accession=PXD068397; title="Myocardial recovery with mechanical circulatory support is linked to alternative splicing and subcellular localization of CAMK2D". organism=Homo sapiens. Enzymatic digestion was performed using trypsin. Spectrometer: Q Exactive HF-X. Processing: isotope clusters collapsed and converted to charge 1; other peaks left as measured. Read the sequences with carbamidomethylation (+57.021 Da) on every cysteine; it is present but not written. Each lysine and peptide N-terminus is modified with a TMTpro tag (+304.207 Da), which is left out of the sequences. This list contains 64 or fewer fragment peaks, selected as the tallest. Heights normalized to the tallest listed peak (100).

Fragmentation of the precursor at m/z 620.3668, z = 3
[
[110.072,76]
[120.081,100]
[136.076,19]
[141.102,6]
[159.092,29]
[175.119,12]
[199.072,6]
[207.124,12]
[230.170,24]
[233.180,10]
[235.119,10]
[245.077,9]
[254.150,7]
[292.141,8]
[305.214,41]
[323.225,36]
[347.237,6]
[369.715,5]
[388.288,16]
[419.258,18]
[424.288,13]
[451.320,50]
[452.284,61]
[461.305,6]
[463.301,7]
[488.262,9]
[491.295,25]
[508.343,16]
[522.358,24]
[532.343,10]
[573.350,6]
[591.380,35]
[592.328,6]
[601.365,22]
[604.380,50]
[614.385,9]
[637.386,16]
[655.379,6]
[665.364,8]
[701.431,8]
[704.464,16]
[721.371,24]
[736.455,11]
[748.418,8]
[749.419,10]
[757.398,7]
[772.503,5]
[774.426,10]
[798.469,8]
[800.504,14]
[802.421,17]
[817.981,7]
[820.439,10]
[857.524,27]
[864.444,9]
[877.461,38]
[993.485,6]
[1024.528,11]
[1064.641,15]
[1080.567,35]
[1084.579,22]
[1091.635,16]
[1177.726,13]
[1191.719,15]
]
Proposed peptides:
1. WLPVGPHIM[Oxidation]GK - 0.99
Mods: oxidation on M9; Elemental formula: C75[13C]14H141N17[15N]4O19S; Explained intensity: 39%; Cleavages seen: 9 of 10; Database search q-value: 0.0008; Protein match: Thiol S-methyltransferase TMT1B (TMT1B, Q6UX53); Measured neutral mass: 1858.079 Da
What each peak is: 451.320 y1 +K, 508.343 y2 +G, 655.379 y3 +M[Oxidation], 491.295 b1 +W, 604.380 b2 +L, 701.431 b3 +P, 800.504 b4 +V, 857.524 b5 +G, 1091.635 b7 +PH, 591.380 y3-CH4SO, 704.464 y4-CH4SO, 1191.719 y9-CH4SO, 463.301 a1, 772.503 a4, 254.150 PVG internal, 292.141 GPH internal, 488.262 PVGPH internal, 110.072 imm(H), 159.092 imm(W), 305.214 cleaved tag